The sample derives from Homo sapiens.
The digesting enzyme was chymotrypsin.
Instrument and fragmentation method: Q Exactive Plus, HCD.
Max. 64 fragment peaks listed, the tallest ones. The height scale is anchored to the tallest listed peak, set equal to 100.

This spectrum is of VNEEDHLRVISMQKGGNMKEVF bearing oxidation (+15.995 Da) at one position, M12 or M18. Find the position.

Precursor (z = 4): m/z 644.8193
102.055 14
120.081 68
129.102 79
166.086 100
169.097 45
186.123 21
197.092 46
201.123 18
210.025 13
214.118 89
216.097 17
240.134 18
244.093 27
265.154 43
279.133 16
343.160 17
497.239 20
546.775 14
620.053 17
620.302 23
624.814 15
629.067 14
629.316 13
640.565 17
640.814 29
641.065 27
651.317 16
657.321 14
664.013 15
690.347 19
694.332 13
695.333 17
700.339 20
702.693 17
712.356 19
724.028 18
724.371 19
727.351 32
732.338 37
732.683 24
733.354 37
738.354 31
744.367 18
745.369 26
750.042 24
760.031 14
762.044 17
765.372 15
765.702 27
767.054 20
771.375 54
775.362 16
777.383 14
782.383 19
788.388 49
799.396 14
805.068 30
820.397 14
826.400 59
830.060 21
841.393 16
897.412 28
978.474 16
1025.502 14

The site turns out to be M18: VNEEDHLRVISMQKGGNM(ox)KEVF. b12 2+ at 712.356, y8 at 897.412 and y9 at 1025.502 can be matched with the modification on M18, but not with it on M12.

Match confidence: almost certain, 99%
Assigned peaks:
102.055: imm. E
120.081: imm. F
166.086: y1
186.123: a2
197.092: b2-NH3
201.123: internal-IS
214.118: b2
216.097: internal-NE-CO
244.093: internal-NE
265.154: y2
343.160: b3
497.239: b8 2+
546.775: b9 2+
620.053: y21 4+
620.302: y21 4+ iso1
640.565: prec-NH3 4+
640.814: prec-NH3 4+ iso1
641.065: prec-NH3 4+ iso2
651.317: y5-H2O
664.013: y17 3+
712.356: b12 2+
745.369: y19 3+
771.375: b20 3+
788.388: y20 3+
826.400: y21 3+
897.412: y8
1025.502: y9